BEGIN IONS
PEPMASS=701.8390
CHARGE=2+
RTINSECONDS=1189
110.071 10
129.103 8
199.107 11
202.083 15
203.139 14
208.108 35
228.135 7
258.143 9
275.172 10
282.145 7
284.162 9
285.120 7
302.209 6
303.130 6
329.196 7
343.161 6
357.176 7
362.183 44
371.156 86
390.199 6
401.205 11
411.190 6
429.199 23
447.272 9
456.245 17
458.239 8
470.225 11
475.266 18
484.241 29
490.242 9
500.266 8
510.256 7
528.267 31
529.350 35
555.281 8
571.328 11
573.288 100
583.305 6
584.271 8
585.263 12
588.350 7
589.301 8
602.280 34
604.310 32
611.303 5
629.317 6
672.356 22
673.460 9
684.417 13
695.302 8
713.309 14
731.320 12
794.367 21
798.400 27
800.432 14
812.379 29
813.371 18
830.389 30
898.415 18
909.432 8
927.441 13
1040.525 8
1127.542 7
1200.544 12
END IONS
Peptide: NSTPTTEVPTGDIA - very strong
Modifications: none
Formula: C58H95N15O25
Theoretical neutral mass: 1401.6624 Da
Bonds covered: 7 of 13
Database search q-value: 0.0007
Protein match: Elongation factor G (SAMN02745219_00901, A0A1M6DGA6)
Observed mass: 1401.663 Da
Annotation:
* 203.139 = y2
* 573.288 = y6
* 672.356 = y7
* 202.083 = b2
* 303.130 = b3
* 602.280 = b6
* 731.320 = b7
* 830.389 = b8
* 927.441 = b9
* 1200.544 = b12
* 357.176 = y4-H2O
* 555.281 = y6-H2O
* 285.120 = b3-H2O
* 584.271 = b6-H2O
* 713.309 = b7-H2O
* 812.379 = b8-H2O
* 909.432 = b9-H2O
* 371.156 = internal-PTGD
* 401.205 = internal-TPTT
* 429.199 = internal-PTTE
* 484.241 = internal-PTGDI
* 528.267 = internal-PTTEV

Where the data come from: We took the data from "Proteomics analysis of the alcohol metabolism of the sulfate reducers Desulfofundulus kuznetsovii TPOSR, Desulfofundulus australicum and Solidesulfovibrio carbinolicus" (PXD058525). Experimental condition: organism: Desulfofundulus kuznetsovii; strain: TPOSR; material: cells; genotype: wild type; treatment: electron donor: butanol; dose: 5 mM; medium: sulfate basal medium with cobalt and vitamin B12; time: mid-exponential phase; setting: 55 °C. The peptides result from digestion with trypsin. Instrument: Orbitrap Exploris 480 (fragmentation by HCD).